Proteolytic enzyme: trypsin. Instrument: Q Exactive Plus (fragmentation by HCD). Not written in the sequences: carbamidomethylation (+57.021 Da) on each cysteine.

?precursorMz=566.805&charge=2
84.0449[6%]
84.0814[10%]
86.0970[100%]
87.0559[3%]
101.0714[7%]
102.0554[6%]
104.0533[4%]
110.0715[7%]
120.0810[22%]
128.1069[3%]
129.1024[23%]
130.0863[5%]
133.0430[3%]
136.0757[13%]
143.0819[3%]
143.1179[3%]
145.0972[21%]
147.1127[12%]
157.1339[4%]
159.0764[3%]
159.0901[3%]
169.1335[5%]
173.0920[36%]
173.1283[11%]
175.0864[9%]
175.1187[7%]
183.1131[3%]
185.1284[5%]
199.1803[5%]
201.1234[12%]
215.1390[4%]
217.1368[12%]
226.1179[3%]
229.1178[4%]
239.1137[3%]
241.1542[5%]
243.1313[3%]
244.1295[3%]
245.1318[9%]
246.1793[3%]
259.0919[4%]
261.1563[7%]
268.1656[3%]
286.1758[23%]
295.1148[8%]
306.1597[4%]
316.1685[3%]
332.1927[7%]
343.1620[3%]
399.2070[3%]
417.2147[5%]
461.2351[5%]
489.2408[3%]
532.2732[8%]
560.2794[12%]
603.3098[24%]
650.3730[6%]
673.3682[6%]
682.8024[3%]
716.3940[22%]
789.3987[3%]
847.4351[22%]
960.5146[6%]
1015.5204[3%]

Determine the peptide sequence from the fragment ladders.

A neutral mass of 1131.595 Da follows from the precursor at m/z 566.805 with charge 2+.

y ions: C-terminus first, starting mass water plus a proton (19.018):
y1 147.1127: +128.0949 = K
y2 261.1563: +114.0436 = N
y3 332.1927: +71.0364 = A
y4 461.2351: +129.0424 = E
y5 532.2732: +71.0381 = A
y6 603.3098: +71.0366 = A
y7 716.3940: +113.0842 = L/I
y8 847.4351: +131.0411 = M
y9 960.5146: +113.0795 = L/I
Interval from the last y ion to the full peptide (MH+): 172.09 = possibly A + T (order not shown)

b ladder from the N-terminus, baseline proton = 1.007:
b2 173.0920: +172.0847 = possibly A + T (order not shown)
b3 286.1758: +113.0838 = L/I
b4 417.2147: +131.0389 = M

That gives [172.0847]LMLAAEANK; these steps do not settle the rest. Mass does not tell L from I, so L stands for either.

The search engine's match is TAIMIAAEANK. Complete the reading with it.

The gap of 172.0847 is TA, calculated 172.085.
Peptide mass: 1131.596 Da (calculated).

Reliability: 99%
Peak annotations:
- 86.0970: imm(L/I)
- 173.0920: b2
- 603.3098: y6
- 129.1024: y1-H2O
- 286.1758: b3
- 847.4351: y8
- 716.3940: y7
- 145.0972: a2
- 217.1368: int(IM-CO)
- 147.1127: y1
- 84.0814: imm(K-NH3)
- 245.1318: int(IM)
- 532.2732: y5
- 332.1927: y3
- 261.1563: y2
- 960.5146: y9
- 84.0449: imm(E-H2O)
- 102.0554: imm(E)
- 417.2147: b4
- 130.0863: y1-NH3
- 461.2351: y4
- 185.1284: int(AI)
- 104.0533: imm(M)
- 157.1339: int(AI-CO)
- 316.1685: int(AIM)
- 143.0819: int(AA)
- 87.0559: imm(N)
- 343.1620: int(AAEA)
- 244.1295: y2-NH3
- 399.2070: b4-H2O
- 268.1656: b3-H2O